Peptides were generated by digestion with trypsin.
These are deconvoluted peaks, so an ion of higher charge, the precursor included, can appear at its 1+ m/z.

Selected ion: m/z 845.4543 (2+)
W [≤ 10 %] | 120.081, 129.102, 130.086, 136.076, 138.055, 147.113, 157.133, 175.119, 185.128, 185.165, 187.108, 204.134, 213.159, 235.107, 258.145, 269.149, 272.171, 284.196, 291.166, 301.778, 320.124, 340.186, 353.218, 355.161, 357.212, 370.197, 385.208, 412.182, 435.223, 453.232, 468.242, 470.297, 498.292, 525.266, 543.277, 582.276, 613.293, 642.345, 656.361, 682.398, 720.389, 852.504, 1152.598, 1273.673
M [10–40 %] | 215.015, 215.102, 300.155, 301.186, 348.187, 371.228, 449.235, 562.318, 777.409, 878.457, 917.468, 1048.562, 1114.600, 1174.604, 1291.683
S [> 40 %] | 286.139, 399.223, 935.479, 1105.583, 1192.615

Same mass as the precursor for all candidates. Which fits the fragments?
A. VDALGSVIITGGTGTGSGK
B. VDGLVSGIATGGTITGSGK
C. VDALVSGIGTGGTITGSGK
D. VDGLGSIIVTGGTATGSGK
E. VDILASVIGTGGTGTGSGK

VDALVSGIGTGGTITGSGK, listed as C. Matching b and y ions: 14 for A, 11 for B, 20 for C, 11 for D and 6 for E.

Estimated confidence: very strong
Identified fragments:
  129.102 y1-18
  130.086 y1-17
  147.113 y1
  157.133 internal AL-28
  185.128 internal AL
  185.165 internal LV-28
  187.108 a2
  204.134 y2
  213.159 internal LV
  215.102 b2
  258.145 a3
  284.196 internal ALV
  286.139 b3
  291.166 y3
  300.155 internal DAL
  348.187 y4
  357.212 internal LVSG
  371.228 a4
  399.223 b4
  449.235 y5
  468.242 y11(2+)
  470.297 a5
  498.292 b5
  562.318 y6
  642.345 b7
  720.389 y8
  777.409 y9
  878.457 y10
  917.468 y11-18
  935.479 y11
  1048.562 y12
  1105.583 y13
  1174.604 y14-18
  1192.615 y14
  1273.673 y15-18
  1291.683 y15